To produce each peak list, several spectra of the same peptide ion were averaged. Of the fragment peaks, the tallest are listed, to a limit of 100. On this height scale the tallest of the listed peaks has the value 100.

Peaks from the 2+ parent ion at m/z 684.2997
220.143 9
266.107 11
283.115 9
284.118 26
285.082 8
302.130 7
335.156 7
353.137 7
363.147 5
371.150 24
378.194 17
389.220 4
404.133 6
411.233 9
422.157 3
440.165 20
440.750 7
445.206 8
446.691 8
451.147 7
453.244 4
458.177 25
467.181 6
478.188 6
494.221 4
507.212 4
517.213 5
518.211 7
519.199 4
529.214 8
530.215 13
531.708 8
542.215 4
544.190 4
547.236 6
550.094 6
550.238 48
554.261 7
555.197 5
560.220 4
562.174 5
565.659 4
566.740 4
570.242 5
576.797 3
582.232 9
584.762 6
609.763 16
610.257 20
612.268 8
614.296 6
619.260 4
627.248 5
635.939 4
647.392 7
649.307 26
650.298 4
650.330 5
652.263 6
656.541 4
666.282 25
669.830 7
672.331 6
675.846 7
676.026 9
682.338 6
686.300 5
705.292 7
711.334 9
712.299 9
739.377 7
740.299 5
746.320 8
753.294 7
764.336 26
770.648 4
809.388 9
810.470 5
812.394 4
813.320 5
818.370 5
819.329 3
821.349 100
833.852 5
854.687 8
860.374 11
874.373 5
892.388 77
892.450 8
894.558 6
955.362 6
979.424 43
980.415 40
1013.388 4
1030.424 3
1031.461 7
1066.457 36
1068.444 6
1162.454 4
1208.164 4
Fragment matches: y9 (821.349) | y10 (892.388) | y6 (550.238) | y11 (979.424) | y11 13C (980.415) | y12 (1066.457) | y8 (764.336) | b3-H2O (284.118) | y7 (649.307) | b5-H2O (458.177) | b4-H2O (371.150) | y4 (378.194) | b6-H2O (529.214) | y10++ (446.691) | y8-H2O (746.320) | b3 (302.130) | b6 (547.236) | y10-H2O (874.373) | int(STSS) (363.147) | y14-NH3++ (619.260)
Peptide call: [+42.0106]-ASTSSAGDVGDSGSK, probability 0.99
Chemical formula: C52H86N16O27; Intensity explained: 50%; Order not fixed by the main ion series: A1-T3, G10-D11, S12-K15

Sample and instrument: organism=Zea mays. Note that fragmentation was by CID.